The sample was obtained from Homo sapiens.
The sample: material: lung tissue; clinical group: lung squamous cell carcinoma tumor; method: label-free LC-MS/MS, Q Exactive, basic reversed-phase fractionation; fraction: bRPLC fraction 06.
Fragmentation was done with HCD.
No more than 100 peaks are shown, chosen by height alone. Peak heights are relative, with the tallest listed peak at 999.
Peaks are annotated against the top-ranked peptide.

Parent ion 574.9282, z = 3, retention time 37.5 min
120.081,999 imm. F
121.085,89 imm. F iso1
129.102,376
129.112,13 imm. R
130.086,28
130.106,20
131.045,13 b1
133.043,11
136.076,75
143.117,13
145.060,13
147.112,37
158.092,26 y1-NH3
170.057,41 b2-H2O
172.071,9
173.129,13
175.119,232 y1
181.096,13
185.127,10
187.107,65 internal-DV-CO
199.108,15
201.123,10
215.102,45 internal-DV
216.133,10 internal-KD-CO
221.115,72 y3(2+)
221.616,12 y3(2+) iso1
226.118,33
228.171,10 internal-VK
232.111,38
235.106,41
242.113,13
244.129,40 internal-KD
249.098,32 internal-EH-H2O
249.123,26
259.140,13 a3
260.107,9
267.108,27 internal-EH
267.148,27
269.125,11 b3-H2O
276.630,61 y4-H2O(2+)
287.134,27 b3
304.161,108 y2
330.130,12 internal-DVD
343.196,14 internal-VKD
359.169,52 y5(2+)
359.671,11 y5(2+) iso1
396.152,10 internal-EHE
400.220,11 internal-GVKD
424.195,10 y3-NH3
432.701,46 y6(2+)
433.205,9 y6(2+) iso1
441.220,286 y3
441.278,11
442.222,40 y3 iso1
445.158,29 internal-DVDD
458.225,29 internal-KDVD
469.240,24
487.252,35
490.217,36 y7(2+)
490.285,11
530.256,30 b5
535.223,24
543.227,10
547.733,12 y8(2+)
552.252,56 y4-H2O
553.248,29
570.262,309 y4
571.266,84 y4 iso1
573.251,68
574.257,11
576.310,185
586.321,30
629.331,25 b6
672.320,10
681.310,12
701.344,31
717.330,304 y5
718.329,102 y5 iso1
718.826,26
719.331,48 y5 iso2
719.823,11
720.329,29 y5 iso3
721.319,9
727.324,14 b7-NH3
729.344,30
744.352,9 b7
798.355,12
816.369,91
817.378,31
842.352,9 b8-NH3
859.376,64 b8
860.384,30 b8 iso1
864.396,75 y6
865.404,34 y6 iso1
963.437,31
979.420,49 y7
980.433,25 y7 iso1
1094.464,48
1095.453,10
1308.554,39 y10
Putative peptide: [+43.0058]-SGVKDVDDFFEHER
Est. probability: 0.99
Competing matches: none found
Mods: carbamylation on the N-terminus
Calculated monoisotopic mass: 1721.7645 Da
Matched intensity: 71%
Bonds covered: 12 of 13
Species: Homo sapiens
Stretches of unproven order: G2-V3